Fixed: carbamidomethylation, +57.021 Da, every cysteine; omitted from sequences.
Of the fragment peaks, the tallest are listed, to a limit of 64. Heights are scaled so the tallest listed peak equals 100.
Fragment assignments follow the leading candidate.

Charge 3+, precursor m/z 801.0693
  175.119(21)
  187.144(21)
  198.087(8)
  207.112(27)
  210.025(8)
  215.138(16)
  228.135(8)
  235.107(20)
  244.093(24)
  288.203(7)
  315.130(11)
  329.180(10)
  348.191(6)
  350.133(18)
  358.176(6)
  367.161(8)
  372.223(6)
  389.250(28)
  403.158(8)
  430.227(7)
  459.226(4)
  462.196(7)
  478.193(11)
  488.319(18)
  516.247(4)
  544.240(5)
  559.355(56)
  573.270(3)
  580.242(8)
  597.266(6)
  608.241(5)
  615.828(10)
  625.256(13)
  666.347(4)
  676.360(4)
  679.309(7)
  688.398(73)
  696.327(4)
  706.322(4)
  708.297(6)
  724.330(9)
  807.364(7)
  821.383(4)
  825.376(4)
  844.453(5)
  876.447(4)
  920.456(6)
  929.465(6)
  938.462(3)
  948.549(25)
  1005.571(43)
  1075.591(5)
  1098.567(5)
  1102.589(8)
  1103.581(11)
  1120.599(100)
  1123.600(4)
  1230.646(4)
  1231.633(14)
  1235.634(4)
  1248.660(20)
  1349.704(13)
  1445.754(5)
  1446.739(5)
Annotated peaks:
175.119 → y1
288.203 → y2
389.250 → y3
488.319 → y4
559.355 → y5
688.398 → y6
948.549 → y8
1005.571 → y9
1120.599 → y10
1248.660 → y11
1349.704 → y12
235.107 → b2
350.133 → b3
478.193 → b4
625.256 → b5
724.330 → b6
825.376 → b7
938.462 → b8
372.223 → y3-NH3
1102.589 → y10-H2O
1103.581 → y10-NH3
1230.646 → y11-H2O
1231.633 → y11-NH3
615.828 → y11-H2O++
666.347 → y12-H2O++
608.241 → b5-NH3
706.322 → b6-H2O
807.364 → b7-H2O
920.456 → b8-H2O
207.112 → a2
597.266 → a5
187.144 → int(TL-CO)
215.138 → int(TL)
228.135 → int(LN)
244.093 → int(DQ)
315.130 → int(ADQ)
329.180 → int(TLN)
348.191 → int(FVT)
430.227 → int(TLNT)
462.196 → int(ADQF)
Best hit: YADQFVTLNTQN[+0.9840]GFLEAVTLR
Estimated probability: 0.99
Modified residues: deamidation on N12
Error: -4.2 ppm
Explained intensity: 85%
Bond coverage: 18 of 20
From protein: Complement C5 isoform X1 (c5, A0A1S3PRG9)
Residues: 67-87
Species: Salmo salar
Measured neutral mass: 2400.186 Da
Residues whose order the peaks leave open: Y1-A2, F14-L15

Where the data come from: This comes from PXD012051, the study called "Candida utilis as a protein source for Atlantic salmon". The sample originates from Salmo salar. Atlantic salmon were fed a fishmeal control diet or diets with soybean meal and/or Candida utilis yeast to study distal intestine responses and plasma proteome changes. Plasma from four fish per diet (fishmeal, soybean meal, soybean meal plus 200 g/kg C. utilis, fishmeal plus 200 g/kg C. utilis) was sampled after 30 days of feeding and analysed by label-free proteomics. Experimental condition: material: blood plasma. The digestion used trypsin. Instrument used: Q Exactive.